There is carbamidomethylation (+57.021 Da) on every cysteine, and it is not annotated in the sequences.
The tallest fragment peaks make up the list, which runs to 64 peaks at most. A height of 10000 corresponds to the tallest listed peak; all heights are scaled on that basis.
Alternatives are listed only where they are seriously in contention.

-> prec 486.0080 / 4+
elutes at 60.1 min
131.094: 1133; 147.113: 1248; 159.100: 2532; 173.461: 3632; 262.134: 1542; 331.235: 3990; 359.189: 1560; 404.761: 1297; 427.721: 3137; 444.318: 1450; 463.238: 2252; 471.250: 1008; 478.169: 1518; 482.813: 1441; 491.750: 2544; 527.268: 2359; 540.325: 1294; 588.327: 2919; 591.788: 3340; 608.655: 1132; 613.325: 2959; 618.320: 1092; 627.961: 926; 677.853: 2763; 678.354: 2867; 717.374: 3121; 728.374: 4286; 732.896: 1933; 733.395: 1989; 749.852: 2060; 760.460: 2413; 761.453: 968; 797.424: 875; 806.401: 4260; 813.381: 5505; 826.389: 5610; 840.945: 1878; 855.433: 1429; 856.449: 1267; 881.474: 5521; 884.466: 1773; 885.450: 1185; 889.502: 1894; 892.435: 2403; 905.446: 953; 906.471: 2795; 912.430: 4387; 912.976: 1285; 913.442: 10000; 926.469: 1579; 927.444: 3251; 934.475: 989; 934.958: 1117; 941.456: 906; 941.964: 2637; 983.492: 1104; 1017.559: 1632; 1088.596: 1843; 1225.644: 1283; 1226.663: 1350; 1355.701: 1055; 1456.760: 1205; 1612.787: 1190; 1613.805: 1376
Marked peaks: 131.094 -> z1, 147.113 -> y1, 262.134 -> z2, 331.235 -> c3, 359.189 -> z3, 427.721 -> z7++, 444.318 -> c4, 463.238 -> z8++, 491.750 -> z9++, 527.268 -> z10++, 588.327 -> z5, 591.788 -> z11++, 608.655 -> z17+++, 613.325 -> c12++, 677.853 -> c13++, 678.354 -> c13++ M+1, 717.374 -> z6, 728.374 -> c14++, 733.395 -> y6, 749.852 -> z14++, 760.460 -> c7, 806.401 -> z15++, 840.945 -> c16++, 889.502 -> c8, 906.471 -> c17++, 983.492 -> z9+H, 1017.559 -> c10, 1088.596 -> c11, 1225.644 -> c12
Match: TLVLQTSEAGAHETKPMK (prob. 0.99)
PTMs: none
Chemical formula: C83H141N23O28S
Calculated monoisotopic mass: 1940.0037 Da
Mass error: -0.4 ppm
Explained intensity: 47%
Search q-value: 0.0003
Protein's organism: Mus musculus
Precursor neutral mass: 1940.003 Da

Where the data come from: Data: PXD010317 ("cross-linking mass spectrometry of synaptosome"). The sample was obtained from Mus musculus. Recorded for this sample: run type: fraction series; strain: C57BL/6; material: hippocampus; extract: synaptosome fraction; treatment: DSSO cross-linking; fraction: SCX fraction 17. The proteins had been digested by trypsin. The measurements used LTQ Orbitrap Elite as the mass spectrometer and ETD for fragmentation.